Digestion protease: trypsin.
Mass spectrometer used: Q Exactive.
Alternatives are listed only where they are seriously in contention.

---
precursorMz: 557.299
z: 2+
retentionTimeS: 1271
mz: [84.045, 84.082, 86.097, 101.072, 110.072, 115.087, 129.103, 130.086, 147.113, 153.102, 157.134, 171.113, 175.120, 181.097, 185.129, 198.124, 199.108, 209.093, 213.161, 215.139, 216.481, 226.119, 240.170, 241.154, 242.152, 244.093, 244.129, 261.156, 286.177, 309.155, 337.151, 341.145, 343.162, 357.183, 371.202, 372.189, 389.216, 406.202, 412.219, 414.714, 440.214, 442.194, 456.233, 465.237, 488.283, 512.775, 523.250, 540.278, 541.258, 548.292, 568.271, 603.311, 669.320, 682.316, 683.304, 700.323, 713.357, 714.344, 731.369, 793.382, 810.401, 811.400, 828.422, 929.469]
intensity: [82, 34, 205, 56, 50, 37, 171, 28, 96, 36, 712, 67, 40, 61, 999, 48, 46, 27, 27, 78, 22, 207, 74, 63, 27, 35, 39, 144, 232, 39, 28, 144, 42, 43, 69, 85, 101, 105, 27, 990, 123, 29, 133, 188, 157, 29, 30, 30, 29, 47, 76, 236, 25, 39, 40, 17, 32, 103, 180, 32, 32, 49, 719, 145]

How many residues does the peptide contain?
The peptide has 10 residues.

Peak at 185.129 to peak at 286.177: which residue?
They sit 101.048 apart, and that matches threonine (T) (residue mass 101.048).

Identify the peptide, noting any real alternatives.
ALTPQDVQNK
Confidence: secure

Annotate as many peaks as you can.
147.113 (y1), 261.156 (y2), 389.216 (y3), 488.283 (y4), 603.311 (y5), 731.369 (y6), 828.422 (y7), 414.714 (y7^2), 929.469 (y8), 465.237 (y8^2), 185.129 (b2), 286.177 (b3), 129.103 (y1-H2O), 130.086 (y1-NH3), 244.129 (y2-NH3), 371.202 (y3-H2O), 372.189 (y3-NH3), 713.357 (y6-H2O), 714.344 (y6-NH3), 357.183 (y6-H2O^2), 811.400 (y7-NH3), 406.202 (y7-NH3^2), 456.233 (y8-H2O^2), 512.775 (y9-H2O^2), 157.134 (a2), 548.292 (precursor-H2O^2), 171.113 (internal-TP-CO), 181.097 (internal-TP-H2O), 198.124 (internal-PQ-CO), 199.108 (internal-TP), 215.139 (internal-LT), 226.119 (internal-PQ), 244.093 (internal-QD), 341.145 (internal-PQD), 343.162 (internal-QDV), 440.214 (internal-PQDV), 442.194 (internal-TPQD), 568.271 (internal-PQDVQ), 682.316 (internal-PQDVQN), 84.045 (immonium Q-NH3), 84.082 (immonium K-NH3), 86.097 (immonium L/I), 101.072 (immonium Q)

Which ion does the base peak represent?
What appears at m/z 185.129 is b2, namely the first 2 residues (AL), charge 1+.